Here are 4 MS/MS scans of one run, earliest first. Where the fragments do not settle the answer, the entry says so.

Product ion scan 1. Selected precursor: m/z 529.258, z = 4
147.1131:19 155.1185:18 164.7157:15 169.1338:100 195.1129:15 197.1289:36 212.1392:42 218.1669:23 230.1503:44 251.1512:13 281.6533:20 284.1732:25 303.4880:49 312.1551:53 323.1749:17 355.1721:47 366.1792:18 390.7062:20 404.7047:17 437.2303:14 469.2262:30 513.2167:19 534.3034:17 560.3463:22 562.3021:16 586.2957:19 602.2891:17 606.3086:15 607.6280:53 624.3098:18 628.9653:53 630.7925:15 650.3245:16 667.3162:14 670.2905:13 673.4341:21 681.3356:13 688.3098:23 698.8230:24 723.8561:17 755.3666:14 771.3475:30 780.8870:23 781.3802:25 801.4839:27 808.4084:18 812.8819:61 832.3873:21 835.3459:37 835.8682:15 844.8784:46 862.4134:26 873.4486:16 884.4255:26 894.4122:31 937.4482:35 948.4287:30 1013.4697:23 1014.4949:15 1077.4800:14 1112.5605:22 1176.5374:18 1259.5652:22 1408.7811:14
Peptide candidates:
  TKPVDLHM[Oxidation]VELMEM[Dioxidation]QHK (confidence 75%)
  TKPVDLHM[Oxidation]VELM[Dioxidation]EMQHK (confidence 15%)
Labelled peaks, taking the likeliest candidate: 812.8819 is y13-CH4SO^2; 312.1551 is internal PVD; 628.9653 is y15^3; 844.8784 is y13^2; 230.1503 is b2; 212.1392 is b2-H2O; 835.3459 is y6; 894.4122 is y14^2; 948.4287 is y7; 862.4134 is y14-CH4SO^2; 284.1732 is y2; 147.1131 is y1; 513.2167 is internal DLHM[Oxidation]; 366.1792 is internal DLH; 1176.5374 is y9; 562.3021 is internal PVDLH; 835.8682 is y13-H2O^2; 1077.4800 is y8

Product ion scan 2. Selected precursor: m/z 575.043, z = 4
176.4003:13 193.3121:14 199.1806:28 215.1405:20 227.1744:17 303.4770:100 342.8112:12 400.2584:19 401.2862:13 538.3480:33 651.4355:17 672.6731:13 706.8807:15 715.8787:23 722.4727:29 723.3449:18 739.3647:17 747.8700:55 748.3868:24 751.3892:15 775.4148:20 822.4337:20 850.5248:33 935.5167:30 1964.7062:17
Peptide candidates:
  GGFENELHADTFQQAIHLLR isolated at M+1 (confidence 90%)
Labelled peaks: 538.3480 is y4; 850.5248 is y7; 722.4727 is y6; 775.4148 is y13^2; 651.4355 is y5; 706.8807 is y12^2; 401.2862 is y3

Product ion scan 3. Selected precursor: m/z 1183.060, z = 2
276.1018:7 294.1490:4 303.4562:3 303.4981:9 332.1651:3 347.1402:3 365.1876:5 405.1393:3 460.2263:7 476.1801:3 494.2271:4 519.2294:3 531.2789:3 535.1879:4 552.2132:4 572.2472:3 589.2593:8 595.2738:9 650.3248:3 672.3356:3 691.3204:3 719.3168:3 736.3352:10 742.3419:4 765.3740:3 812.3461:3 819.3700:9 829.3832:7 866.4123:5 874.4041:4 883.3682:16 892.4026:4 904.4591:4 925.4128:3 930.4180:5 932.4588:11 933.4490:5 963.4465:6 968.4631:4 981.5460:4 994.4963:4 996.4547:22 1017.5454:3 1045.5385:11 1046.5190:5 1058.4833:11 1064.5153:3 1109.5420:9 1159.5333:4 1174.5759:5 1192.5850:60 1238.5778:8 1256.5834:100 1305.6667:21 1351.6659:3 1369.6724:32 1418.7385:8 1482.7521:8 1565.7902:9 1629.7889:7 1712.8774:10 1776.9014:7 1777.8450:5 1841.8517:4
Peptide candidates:
  LAMQEFM[Dioxidation]ILPTGATSFTEAM[Oxidation]K (confidence 45%)
  LAM[Dioxidation]QEFMILPTGATSFTEAM[Oxidation]K (confidence 45%)
  something unlisted (confidence 10%)
Labelled peaks, taking the likeliest candidate: 1256.5834 is y12; 1192.5850 is y12-CH4SO; 1369.6724 is y13; 996.4547 is b8; 1305.6667 is y13-CH4SO; 883.3682 is b7; 1058.4833 is y10; 1109.5420 is b9; 595.2738 is y5; 1482.7521 is y14; 1238.5778 is y12-H2O; 829.3832 is y7; 930.4180 is y8; 365.1876 is y3; 1159.5333 is y11; 294.1490 is y2; 968.4631 is a8; 742.3419 is y6; 494.2271 is y4; 531.2789 is y5-CH4SO; 765.3740 is y7-CH4SO; 1351.6659 is y13-H2O; 812.3461 is y7-NH3

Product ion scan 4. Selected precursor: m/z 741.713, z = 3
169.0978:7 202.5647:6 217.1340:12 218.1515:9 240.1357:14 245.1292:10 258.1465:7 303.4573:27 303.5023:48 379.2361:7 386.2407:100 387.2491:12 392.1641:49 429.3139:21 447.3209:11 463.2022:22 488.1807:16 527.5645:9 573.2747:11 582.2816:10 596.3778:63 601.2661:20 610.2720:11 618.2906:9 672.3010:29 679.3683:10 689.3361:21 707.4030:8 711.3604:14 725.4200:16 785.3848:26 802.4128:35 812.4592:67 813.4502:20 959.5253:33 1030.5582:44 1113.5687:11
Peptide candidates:
  N[Deamidated]GFANLALPFM[Oxidation]AFSEPLPAAK (confidence 70%)
  NGFAN[Deamidated]LALPFM[Oxidation]AFSEPLPAAK (confidence 15%)
  something unlisted (confidence 15%)
Labelled peaks, taking the likeliest candidate: 386.2407 is y4; 812.4592 is y8; 596.3778 is y6; 392.1641 is internal PFM[Oxidation]; 1030.5582 is y10; 802.4128 is b8; 959.5253 is y9; 672.3010 is b7-NH3; 785.3848 is b8-NH3; 463.2022 is internal PFM[Oxidation]A; 689.3361 is b7; 601.2661 is b6-NH3; 725.4200 is y7; 488.1807 is b5-NH3; 711.3604 is y13^2; 240.1357 is internal PAA; 217.1340 is internal PF-CO; 610.2720 is internal PFM[Oxidation]AF; 679.3683 is y13-CH4SO^2; 245.1292 is internal PF; 218.1515 is y2; 618.2906 is b6; 707.4030 is y7-H2O; 379.2361 is internal PLPA; 169.0978 is internal PA

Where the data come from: The sample material stems from Drosophila melanogaster. Cells were separated with a subcellular protein fractionation kit with an adapted MNase step, then digested by iST with SP3. Peptides were run on nanoLC C18 with a 50-min gradient and DDA on a Q Exactive HF or Orbitrap Exploris 480. Sample conditions: material: cultured cells; medium: Schneider's Drosophila medium; time: 48 h. Protein digestion was performed with trypsin. Fragmentation was carried out by HCD, with Q Exactive HF as the instrument.